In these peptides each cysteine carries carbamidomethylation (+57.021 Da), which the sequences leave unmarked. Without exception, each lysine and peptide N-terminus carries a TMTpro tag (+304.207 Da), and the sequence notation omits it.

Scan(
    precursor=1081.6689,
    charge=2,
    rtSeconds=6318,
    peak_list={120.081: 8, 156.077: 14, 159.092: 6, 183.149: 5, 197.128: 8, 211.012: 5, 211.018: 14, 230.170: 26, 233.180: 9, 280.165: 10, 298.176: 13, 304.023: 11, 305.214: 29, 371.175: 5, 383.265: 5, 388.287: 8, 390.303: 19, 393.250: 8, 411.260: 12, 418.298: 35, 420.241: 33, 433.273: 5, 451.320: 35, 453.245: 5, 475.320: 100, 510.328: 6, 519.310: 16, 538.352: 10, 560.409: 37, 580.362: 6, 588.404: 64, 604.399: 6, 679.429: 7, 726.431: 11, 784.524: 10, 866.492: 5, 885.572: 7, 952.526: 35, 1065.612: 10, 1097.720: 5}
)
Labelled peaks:
y1	451.320
y2	538.352
y4	726.431
y6	952.526
y7	1065.612
b1	418.298
b2	475.320
b3	588.404
b5	784.524
b6	885.572
b8	1097.720
a1	390.303
a3	560.409
internal-PV	197.128
internal-PVT-H2O	280.165
internal-PVT	298.176
internal-IPVT	411.260
internal-PVTIV	510.328
whole tag	305.214
Best hit: LGIPVTIVLPESTSK [0.99]
Molecular formula: C87[13C]14H174N18[15N]4O28 | Theoretical neutral mass: 2161.3219 Da | Explained intensity: 69% | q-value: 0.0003 | Measured neutral mass: 2161.323 Da | Residues the ladder does not order: P4-V5, I7-V8, P10-E11, S12-T13

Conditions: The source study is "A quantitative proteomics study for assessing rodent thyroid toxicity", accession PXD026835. Taxon: Rattus norvegicus. Proteins were digested with trypsin. Which instrument and fragmentation? Q Exactive HF and HCD.